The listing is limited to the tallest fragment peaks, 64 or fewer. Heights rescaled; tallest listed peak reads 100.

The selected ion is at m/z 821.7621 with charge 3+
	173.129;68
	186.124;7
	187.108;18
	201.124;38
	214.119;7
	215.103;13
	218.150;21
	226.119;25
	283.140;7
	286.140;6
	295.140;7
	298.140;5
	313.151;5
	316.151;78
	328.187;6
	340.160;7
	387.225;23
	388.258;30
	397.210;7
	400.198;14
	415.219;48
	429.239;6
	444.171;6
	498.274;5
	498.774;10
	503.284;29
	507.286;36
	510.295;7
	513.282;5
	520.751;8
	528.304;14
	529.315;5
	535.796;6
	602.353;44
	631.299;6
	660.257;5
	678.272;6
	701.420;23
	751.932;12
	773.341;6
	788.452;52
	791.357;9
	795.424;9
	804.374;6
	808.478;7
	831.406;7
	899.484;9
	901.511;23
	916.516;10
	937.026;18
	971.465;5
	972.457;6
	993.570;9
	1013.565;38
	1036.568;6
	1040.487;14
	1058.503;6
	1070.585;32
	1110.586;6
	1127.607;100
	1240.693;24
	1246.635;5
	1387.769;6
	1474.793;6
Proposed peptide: TVDVISDTGTSFLGGPQSVVDGLAK (prob. 99%)
Formula: C107H175N27O39
Monoisotopic mass: 2462.2540 Da
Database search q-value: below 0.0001
Order taken from the database: T1-V2, S6-T8, G9-T10, G22-L23, A24-K25
Peak annotations:
ion	m/z
y12	1127.607
b3	316.151
a2	173.129
y8	788.452
b4	415.219
y6	602.353
y10	1013.565
b2	201.124
y10++	507.286
y11	1070.585
y4	388.258
y5	503.284
internal PQ	226.119
y13	1240.693
y7	701.420
a4	387.225
y2	218.150
internal SV	187.108
b5	528.304
internal VD	215.103
y10-NH3++	498.774
y9	916.516
y9-NH3	899.484
internal GPQ	283.140
b4-H2O	397.210
b5-H2O	510.295
b8	831.406
internal PQS-H2O	295.140
internal GGPQ	340.160
b11-H2O	1058.503
internal DVI	328.187
y14	1387.769
y15	1474.793
y11++	535.796
y12-NH3	1110.586
internal DGL	286.140
b10-H2O	971.465
b3-H2O	298.140
internal PQS	313.151

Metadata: The peptides result from digestion with trypsin. The fragments were produced by HCD.